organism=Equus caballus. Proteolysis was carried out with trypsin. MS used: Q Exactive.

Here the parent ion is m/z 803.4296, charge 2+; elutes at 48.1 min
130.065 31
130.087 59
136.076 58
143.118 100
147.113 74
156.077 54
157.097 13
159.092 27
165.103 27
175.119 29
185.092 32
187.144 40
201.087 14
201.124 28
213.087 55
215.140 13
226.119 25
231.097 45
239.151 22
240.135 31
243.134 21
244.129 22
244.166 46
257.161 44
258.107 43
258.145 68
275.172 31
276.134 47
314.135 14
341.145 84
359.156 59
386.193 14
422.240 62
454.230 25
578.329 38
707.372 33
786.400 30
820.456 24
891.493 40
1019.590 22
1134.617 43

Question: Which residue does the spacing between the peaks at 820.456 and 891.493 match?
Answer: The gap comes to 71.037. The residue that fits is alanine (A), residue mass 71.037.

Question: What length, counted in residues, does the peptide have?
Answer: Residue count: 15.

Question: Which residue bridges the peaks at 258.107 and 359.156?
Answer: A difference of 101.049 is observed; it matches threonine (T), residue mass 101.048.

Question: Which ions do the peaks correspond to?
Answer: 147.113: y_1 +K; 275.172: y_2 +Q; 422.240: y_3 +F; 578.329: y_5 +GV; 707.372: y_6 +E; 820.456: y_7 +L; 891.493: y_8 +A; 1019.590: y_9 +K; 1134.617: y_10 +D; 258.107: b_3 +GAE; 359.156: b_4 +T; 786.400: b_8; 130.087: y_1-NH3; 257.161: y_2-H2O; 258.145: y_2-NH3; 341.145: b_4-H2O; 454.230: b_5-H2O; 157.097: int(GV); 187.144: int(TI-CO); 201.087: int(AE); 213.087: int(ET-H2O); 215.140: int(TI); 231.097: int(ET); 243.134: int(LE); 244.129: int(DK); 276.134: int(FQ)

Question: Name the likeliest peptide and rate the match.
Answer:
#1 GAETIDKALEGVFQK (confidence 99%)

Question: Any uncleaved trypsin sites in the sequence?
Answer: Missed cleavages: 1; C-terminal to K7.

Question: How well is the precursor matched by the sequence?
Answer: The calculated m/z equals 803.4278; accordingly, the error equals +2.3 ppm.

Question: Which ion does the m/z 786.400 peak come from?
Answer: The signal at m/z 786.400 corresponds to b_8, namely the first 8 residues (GAETIDKA), charge 1+.